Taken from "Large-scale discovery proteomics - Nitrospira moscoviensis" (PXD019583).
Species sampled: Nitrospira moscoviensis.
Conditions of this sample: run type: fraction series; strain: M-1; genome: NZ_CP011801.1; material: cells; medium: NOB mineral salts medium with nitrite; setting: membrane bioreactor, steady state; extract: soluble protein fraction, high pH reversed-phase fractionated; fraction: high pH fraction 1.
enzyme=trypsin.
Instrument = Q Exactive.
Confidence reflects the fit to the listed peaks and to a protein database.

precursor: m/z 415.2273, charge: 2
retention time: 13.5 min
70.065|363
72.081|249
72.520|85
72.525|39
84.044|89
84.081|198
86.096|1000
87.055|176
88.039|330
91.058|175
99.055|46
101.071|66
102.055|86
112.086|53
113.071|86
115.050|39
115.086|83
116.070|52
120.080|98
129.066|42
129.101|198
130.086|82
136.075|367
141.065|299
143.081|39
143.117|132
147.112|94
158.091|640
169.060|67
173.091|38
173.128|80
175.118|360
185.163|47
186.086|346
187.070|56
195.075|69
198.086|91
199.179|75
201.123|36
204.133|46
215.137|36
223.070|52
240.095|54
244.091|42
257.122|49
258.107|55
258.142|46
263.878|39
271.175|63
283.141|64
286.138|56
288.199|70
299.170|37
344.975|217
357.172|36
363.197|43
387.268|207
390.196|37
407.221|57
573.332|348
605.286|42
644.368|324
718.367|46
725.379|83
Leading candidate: NAAGEVIR
Confidence: confident, 98%
Modified residues: none; Elemental formula: C34H60N12O12; Calculated mass: 828.4454 Da; Backbone bonds with an ion: 5 of 7; From protein: Lipoprotein (NITMOv2_1120, A0A0K2G9A4); Neutral mass: 828.440 Da; Stretches of unproven order: N1-A2, G4-E5
Peaks accounted for:
ion	m/z
y1	175.118
y2	288.199
y3	387.268
y5	573.332
y6	644.368
b2	186.086
b3	257.122
y2-17	271.175
b2-17	169.060
b3-17	240.095
a1	87.055
a2	158.091
int AG-28	101.071
int AA-28	115.086
int AG	129.066
int AA	143.081
int GE	187.070
int AGE	258.107
int GEV	286.138
int AGEV	357.172
immonium V	72.081
immonium E-18	84.044
immonium L/I	86.096
immonium E	102.055
immonium R-17	112.086